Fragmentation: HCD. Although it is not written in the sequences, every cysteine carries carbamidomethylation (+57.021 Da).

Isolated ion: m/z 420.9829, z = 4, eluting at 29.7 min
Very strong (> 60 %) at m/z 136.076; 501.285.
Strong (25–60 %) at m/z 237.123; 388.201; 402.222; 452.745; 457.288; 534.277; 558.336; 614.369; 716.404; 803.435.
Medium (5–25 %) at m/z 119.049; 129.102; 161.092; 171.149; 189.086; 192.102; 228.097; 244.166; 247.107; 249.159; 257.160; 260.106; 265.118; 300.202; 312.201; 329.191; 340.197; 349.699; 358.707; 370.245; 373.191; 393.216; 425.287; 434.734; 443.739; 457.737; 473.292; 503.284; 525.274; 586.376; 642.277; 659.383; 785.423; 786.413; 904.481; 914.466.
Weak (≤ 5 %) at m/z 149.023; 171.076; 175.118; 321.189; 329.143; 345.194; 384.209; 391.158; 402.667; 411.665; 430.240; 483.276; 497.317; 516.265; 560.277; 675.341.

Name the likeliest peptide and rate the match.
KGAMIIYTSGTTGRPK (0.99)

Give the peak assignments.
ion	m/z
y2	244.166
y4	457.288
y5	558.336
y6	659.383
y7	716.404
y7++	358.707
y8	803.435
y8++	402.222
y9	904.481
y9++	452.745
y10++	534.277
b3	257.160
b4	388.201
b5	501.285
b6	614.369
y1-H2O	129.102
y6-H2O++	321.189
y7-H2O++	349.699
y8-H2O	785.423
y8-NH3	786.413
y8-H2O++	393.216
y9-H2O++	443.739
y10-H2O++	525.274
b5-H2O	483.276
a5	473.292
a6	586.376
internal TS-CO	161.092
internal TS-H2O	171.076
internal TS	189.086
internal YT-CO	237.123
internal YT-H2O	247.107
internal GAM	260.106
internal YT	265.118
internal GAMI	373.191
immonium Y	136.076